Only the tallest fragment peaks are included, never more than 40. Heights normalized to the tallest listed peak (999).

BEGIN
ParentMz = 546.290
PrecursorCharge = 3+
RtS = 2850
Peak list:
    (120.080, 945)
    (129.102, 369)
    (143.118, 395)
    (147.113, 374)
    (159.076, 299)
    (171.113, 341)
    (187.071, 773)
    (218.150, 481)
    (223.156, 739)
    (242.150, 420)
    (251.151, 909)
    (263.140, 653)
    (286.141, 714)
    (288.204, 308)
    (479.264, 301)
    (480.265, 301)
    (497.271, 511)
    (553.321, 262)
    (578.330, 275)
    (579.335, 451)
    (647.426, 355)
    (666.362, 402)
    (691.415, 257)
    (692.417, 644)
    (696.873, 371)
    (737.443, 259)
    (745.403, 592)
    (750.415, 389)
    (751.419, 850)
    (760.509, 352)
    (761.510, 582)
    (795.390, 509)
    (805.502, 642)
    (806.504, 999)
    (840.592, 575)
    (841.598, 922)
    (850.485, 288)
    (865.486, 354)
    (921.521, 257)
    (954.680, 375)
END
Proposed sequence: FPLEK(cam)AVEAFETAK
Certainty: long shot
Fragment assignments: immonium F = 120.080, y1-18 = 129.102, y1 = 147.113, y2 = 218.150, y13(3+) = 497.271, y12(2+) = 696.873, y13(2+) = 745.403, y7 = 795.390

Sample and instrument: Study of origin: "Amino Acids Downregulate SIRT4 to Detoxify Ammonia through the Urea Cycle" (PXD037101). The material is from Mus musculus. Sample conditions: material: liver; extract: carbamyl-lysine peptide immunoenrichment. Protein digestion was performed with trypsin. Fragmentation was carried out by HCD, with Orbitrap Fusion Lumos as the instrument.